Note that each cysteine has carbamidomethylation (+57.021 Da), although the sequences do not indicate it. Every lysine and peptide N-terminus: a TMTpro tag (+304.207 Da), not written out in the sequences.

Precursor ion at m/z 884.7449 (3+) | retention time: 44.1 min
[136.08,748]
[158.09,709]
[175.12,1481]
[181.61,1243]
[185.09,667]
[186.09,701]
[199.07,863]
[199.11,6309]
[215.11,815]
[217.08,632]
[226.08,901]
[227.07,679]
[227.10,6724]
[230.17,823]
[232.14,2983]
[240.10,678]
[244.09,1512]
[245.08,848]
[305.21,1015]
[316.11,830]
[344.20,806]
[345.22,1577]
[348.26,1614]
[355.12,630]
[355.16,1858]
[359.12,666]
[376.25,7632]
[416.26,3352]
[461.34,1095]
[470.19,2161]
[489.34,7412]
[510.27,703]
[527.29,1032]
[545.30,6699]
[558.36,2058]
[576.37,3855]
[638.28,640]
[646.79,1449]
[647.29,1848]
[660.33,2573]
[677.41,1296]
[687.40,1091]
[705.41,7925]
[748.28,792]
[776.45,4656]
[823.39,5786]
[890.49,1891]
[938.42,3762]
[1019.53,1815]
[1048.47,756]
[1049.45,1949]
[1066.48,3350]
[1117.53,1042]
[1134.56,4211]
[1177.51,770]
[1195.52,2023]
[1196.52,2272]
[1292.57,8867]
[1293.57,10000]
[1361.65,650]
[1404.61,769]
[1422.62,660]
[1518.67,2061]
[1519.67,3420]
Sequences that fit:
#1 AISEANEDPEPEQDYDEALGR (almost certain, 99%)
Modified residues: only the fixed ones | Theoretical neutral mass: 2651.2159 Da | Explained intensity: 95% | Bonds covered: 19 of 20 | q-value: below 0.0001 | Precursor neutral mass: 2651.213 Da
Assignments: imm Y (136.08), y(1)-NH3 (158.09), y(1) (175.12), AN internal (186.09), SE-H2O internal (199.07), PE-CO internal (199.11), y(2)-NH3 (215.11), SE internal (217.08), NE-H2O internal (226.08), ED-H2O internal (227.07), PE internal (227.10), y(2) (232.14), NE internal (244.09), ED internal (245.08), cleaved tag (305.21), DEA internal (316.11), y(3) (345.22), a(1) (348.26), PEQ internal (355.16), NED internal (359.12), b(1) (376.25), y(4) (416.26), a(2) (461.34), PEQD internal (470.19), b(2) (489.34), y(5)-H2O (527.29), y(5) (545.30), b(3)-H2O (558.36), b(3) (576.37), y(11)-NH3^2 (638.28), y(11)^2 (646.79), y(11)^2+i (647.29), y(6) (660.33), a(4) (677.41), b(4)-H2O (687.40), b(4) (705.41), PEQDYD internal (748.28), b(5) (776.45), y(7) (823.39), b(6) (890.49), y(8) (938.42), b(7) (1019.53), y(9)-H2O (1048.47), y(9)-NH3 (1049.45), y(9) (1066.48), b(8)-NH3 (1117.53), b(8) (1134.56), y(10)-H2O (1177.51), y(10) (1195.52), y(10)+i (1196.52), y(11) (1292.57), y(11)+i (1293.57), y(13) (1518.67), y(13)+i (1519.67)

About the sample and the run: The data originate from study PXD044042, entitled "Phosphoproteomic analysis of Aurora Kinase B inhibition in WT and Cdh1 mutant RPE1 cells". Sample organism: Homo sapiens. Recorded for this sample: strain: RPE1; material: cells; tmt mix: wild type and Cdh1 mutant, barasertib and untreated. The enzyme used for digestion was trypsin. The instrument in this experiment was Orbitrap Eclipse; ions were fragmented by HCD.